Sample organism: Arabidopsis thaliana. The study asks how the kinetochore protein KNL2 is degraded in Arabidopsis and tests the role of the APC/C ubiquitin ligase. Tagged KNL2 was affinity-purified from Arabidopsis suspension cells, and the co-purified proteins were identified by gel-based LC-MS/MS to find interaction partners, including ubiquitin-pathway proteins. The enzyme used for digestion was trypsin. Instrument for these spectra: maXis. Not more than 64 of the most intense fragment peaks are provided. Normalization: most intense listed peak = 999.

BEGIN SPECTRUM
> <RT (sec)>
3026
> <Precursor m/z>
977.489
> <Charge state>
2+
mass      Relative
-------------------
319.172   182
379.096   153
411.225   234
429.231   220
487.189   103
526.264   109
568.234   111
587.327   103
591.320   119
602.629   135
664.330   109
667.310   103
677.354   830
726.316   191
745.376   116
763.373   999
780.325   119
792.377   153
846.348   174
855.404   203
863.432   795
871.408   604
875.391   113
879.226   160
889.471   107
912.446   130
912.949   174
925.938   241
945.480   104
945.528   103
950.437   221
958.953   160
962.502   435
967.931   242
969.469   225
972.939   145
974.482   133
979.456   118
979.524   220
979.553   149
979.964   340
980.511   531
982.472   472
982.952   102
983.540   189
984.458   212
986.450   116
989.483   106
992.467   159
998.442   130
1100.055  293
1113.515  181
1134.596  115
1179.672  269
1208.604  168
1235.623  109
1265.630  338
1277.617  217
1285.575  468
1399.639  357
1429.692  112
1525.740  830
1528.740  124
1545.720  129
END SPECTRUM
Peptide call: IVSEPYGM[+15.9949]VVWSTGIGSR
Reliability: 90%
Modifications: oxidation on M8 | Elemental formula: C87H136N22O27S | Bonds covered: 8 of 17
Assigned peaks: 763.373 is y14^2 | 1525.740 is y14 | 677.354 is y7 | 863.432 is y8 | 871.408 is y16^2 | 962.502 is y9 | 1265.630 is y12 | 411.225 is b4-H2O | 429.231 is b4 | 1277.617 is b11 | 319.172 is y3 | 1208.604 is y11 | 992.467 is b9 | 875.391 is b8-H2O | 945.480 is y9-NH3